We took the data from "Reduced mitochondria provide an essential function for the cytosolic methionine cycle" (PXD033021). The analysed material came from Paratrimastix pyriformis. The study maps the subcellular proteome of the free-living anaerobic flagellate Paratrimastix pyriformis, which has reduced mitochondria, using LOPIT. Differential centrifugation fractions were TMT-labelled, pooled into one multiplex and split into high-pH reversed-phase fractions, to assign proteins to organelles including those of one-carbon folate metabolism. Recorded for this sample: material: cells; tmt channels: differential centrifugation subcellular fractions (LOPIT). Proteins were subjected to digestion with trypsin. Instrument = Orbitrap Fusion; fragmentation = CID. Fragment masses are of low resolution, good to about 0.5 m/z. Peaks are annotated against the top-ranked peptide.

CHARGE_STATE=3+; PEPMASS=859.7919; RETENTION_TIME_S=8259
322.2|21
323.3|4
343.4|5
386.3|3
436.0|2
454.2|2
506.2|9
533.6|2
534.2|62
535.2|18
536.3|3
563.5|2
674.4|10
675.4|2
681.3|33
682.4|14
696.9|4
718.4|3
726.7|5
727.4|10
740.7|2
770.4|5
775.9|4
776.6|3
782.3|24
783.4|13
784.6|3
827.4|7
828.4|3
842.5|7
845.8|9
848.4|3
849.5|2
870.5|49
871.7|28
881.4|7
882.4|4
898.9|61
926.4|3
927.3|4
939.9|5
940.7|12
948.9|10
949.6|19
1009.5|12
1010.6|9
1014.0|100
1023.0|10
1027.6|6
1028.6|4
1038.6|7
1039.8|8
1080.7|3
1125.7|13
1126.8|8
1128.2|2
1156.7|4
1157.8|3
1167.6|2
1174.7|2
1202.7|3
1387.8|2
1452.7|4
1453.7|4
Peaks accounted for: {"322.2": "y2", "534.2": "y4", "681.3": "y5", "782.3": "y6", "881.4": "y7", "1009.5": "y8", "1080.7": "y9", "1167.6": "y10", "1452.7": "y13", "770.4": "y14++", "506.2": "b2", "674.4": "b4", "870.5": "b6", "1038.6": "b8", "1125.7": "b9", "898.9": "b16++", "948.9": "b17++", "1023.0": "b18++", "1027.6": "y20-H2O++", "696.9": "b12-H2O++", "775.9": "b14-H2O++", "1014.0": "b18-H2O++", "842.5": "a6", "845.8": "y16-NH3++ or y16-H2O++", "535.2": "y4 13C", "675.4": "b4 13C", "682.4": "y5 13C", "783.4": "y6 13C", "871.7": "b6 13C", "882.4": "y7 13C", "1010.6": "y8 13C", "1126.8": "b9 13C", "1453.7": "y13 13C"}
Assignment: [TMT6plex]-IYPAPVPASPTSSAQVTFPDFR (very strong)
Chemical formula: C117[13C]4H182N27[15N]O34; Calculated monoisotopic mass: 2576.3478 Da; Explained intensity: 81%; Bonds covered: 13 of 21; Protein's organism: Paratrimastix pyriformis; Observed mass: 2576.354 Da; Order taken from the database: I1-Y2, P3-A4, P5-V6, P7-A8, P10-S12, P19-D20, F21-R22